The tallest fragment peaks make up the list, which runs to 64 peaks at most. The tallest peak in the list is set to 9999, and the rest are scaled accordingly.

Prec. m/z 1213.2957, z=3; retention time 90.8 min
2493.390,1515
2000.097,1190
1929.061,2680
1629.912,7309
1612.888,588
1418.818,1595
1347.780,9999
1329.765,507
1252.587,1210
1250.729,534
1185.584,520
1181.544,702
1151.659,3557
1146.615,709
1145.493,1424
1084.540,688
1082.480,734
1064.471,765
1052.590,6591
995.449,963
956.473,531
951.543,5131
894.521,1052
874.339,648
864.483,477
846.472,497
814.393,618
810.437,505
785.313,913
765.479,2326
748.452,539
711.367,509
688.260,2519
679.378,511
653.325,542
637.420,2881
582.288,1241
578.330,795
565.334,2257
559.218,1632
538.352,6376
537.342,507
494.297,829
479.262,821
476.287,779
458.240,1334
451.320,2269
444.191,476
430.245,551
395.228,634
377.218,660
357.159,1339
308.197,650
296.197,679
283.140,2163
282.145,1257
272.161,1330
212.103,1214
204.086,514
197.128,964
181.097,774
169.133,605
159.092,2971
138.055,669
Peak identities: [(451.320, "y1 +K(+304.21)"), (538.352, "y2 +S"), (637.420, "y3 +V"), (765.479, "y4 +Q"), (894.521, "y5 +E"), (951.543, "y6 +G"), (1052.590, "y7 +T"), (1151.659, "y8 +V"), (1250.729, "y9 +V"), (1347.780, "y10 +P"), (1418.818, "y11 +A"), (1629.912, "y13 +PN"), (1929.061, "y16 +PTT"), (2000.097, "y17 +A"), (2493.390, "y22"), (272.161, "b3 +SAL"), (458.240, "b4 +W"), (814.393, "b7 +PMQ"), (1145.493, "b10 +SDE"), (748.452, "y4-NH3"), (1329.765, "y10-H2O"), (1612.888, "y13-NH3"), (430.245, "a4"), (169.133, "PV-CO internal"), (197.128, "PV internal"), (212.103, "PN internal"), (283.140, "PNA internal"), (296.197, "PVV internal"), (308.197, "PPL internal"), (357.159, "PMQ internal"), (395.228, "PPLS internal"), (444.191, "PMQS internal"), (479.262, "PNAPV internal"), (494.297, "PPLSV internal"), (559.218, "PMQSD internal"), (565.334, "PPLSVA internal"), (578.330, "PNAPVV internal"), (582.288, "PTTPNA internal"), (688.260, "PMQSDE internal"), (159.092, "Imm-W")]
Sequence: SALWPMQSDEPPLSVAPTTPNAPVVTGEQVSK(+304.21) (very high)
Mods: a TMTpro tag on K32; Monoisotopic mass: 3636.8670 Da; Precursor mass error: -0.5 ppm; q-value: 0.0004; Order not fixed by the main ion series: S1-L3, P5-Q7, S8-E10, P11-V15, P17-T19, P20-N21

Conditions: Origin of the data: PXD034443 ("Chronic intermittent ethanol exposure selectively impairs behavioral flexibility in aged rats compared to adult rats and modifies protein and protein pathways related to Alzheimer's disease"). The origin of the sample is Rattus norvegicus. The digestion used trypsin. Spectra from Q Exactive HF.